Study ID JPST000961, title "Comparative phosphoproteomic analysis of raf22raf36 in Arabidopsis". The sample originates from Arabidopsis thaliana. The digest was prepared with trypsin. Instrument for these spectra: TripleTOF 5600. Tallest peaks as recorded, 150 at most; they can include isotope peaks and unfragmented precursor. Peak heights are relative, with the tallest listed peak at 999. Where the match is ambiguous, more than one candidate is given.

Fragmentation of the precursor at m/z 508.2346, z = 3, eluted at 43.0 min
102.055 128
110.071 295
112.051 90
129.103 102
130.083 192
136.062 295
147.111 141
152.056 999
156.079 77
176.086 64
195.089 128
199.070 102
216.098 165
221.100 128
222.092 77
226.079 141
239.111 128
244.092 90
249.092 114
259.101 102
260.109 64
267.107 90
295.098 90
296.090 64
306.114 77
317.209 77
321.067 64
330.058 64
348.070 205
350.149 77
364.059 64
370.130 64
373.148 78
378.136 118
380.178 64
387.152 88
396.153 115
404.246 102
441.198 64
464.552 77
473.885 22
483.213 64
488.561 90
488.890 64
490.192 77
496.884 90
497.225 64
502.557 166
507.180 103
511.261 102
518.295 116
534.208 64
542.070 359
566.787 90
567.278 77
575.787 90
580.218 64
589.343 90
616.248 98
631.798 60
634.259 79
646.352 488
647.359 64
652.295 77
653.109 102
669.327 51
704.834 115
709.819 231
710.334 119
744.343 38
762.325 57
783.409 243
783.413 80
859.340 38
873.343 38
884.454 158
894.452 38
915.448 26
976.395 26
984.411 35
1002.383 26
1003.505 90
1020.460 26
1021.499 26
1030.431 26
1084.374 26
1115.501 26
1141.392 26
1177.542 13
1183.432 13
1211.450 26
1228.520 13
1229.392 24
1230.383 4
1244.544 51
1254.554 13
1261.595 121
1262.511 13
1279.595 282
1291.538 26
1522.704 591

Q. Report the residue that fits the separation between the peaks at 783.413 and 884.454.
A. The separation is 101.041, consistent with threonine (T) at residue mass 101.048.

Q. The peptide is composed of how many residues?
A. The peptide has 14 residues.

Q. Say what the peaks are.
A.
147.111 y1+
404.246 y4+
518.295 y5+
646.352 y7+
783.413 y8+
884.454 y9+
1021.499 y10+
511.261 y10++
575.787 y11++
1279.595 y12+
704.834 y13++
244.092 b2+
129.103 y1-H2O+
1003.505 y10-H2O+
566.787 y11-H2O++
567.278 y11-NH3++
1261.595 y12-H2O+
631.798 y12-NH3++
226.079 b2-H2O+
859.340 b7-H2O+
216.098 a2+
502.557 prec-NH3+++
259.101 int(NSG)
396.153 int(EEH)
102.055 immonium E
110.071 immonium H
647.359 y7+ isotope

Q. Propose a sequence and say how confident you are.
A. NEEEHTHGANSGLK
Estimated probability: 99%

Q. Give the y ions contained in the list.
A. y1, y4, y5, y7, y8, y9, y10, y11, y12 and y13.

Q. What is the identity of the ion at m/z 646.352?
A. mz=646.352; ion=y7+; description=the last 7 residues (GANSGLK), charge 1+